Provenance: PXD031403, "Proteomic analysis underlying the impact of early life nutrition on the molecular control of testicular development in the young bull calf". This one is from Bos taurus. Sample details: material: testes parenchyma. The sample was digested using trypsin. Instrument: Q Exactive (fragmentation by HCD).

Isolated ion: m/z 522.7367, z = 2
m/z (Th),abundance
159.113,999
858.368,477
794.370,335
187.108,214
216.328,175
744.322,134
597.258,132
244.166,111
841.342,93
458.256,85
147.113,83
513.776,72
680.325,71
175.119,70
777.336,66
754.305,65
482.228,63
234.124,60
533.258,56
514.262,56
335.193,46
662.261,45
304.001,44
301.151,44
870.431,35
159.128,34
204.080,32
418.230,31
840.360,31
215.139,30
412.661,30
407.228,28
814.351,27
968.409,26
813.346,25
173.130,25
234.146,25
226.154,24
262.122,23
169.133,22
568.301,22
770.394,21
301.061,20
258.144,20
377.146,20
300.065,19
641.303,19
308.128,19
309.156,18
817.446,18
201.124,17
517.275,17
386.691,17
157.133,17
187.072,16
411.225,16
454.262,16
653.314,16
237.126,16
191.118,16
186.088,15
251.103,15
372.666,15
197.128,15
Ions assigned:
159.113,a2
858.368,y7
794.370,y7-CH4SO
187.108,b2
744.322,y6
597.258,y5
841.342,y7-NH3
147.113,y1
680.325,y6-CH4SO
482.228,y4
533.258,y5-CH4SO
335.193,y3
301.151,b3
418.230,y4-CH4SO
840.360,y7-H2O
234.146,y2
377.146,int. NFD
372.666,y6 2+
Top candidate: SVNFDM(ox)TSK 99%
Modified residues: oxidation on M6 | Chemical formula: C43H69N11O17S | Monoisotopic mass: 1043.4594 Da | Precursor error: -0.5 ppm | Bonds covered: 7 of 8 | Source protein: Programmed cell death 6-interacting protein (PDCD6IP, E1BKM4) | Neutral mass: 1043.459 Da | Stretches of unproven order: S1-V2